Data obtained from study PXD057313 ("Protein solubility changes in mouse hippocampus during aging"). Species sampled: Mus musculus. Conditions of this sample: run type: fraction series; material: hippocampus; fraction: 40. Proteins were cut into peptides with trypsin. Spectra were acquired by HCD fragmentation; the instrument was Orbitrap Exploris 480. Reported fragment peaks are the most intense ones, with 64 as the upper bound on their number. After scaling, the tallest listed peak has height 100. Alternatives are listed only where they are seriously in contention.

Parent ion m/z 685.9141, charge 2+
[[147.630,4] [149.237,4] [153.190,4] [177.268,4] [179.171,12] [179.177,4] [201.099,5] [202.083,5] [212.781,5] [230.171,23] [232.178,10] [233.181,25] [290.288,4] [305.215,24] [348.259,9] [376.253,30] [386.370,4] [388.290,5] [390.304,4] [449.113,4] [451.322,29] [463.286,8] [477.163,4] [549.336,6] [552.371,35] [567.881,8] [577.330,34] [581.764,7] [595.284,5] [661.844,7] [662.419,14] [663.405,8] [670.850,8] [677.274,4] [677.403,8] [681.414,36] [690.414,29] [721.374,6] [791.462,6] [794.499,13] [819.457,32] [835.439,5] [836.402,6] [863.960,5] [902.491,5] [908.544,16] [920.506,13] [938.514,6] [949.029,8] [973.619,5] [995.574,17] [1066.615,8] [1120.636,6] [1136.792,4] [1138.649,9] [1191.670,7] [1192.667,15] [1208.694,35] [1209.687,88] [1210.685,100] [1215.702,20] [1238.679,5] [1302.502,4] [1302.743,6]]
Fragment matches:
  681.414 y3
  552.371 y2
  577.330 b3
  819.457 b5
  376.253 b1
  451.322 y1
  690.414 b4
  305.215 tag ion
  995.574 y6
  908.544 y5
  662.419 a4
  920.506 b6
  794.499 y4
  348.259 a1
  663.405 y3-H2O
  677.403 precursor-NH3(2+)
  463.286 b2
  791.462 a5
  549.336 a3
  902.491 b6-H2O
Candidates, best first:
1) [TMTpro]-ASNIETK[TMTpro], confident, 99%
Chemical formula: C47[13C]14H105N11[15N]4O19 | Calculated monoisotopic mass: 1369.8062 Da | Share of listed intensity explained: 42% | Cleavages seen: 6 of 6 | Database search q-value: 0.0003 | Source protein: Kalirin (Kalrn, A2CG49) | Observed mass: 1369.814 Da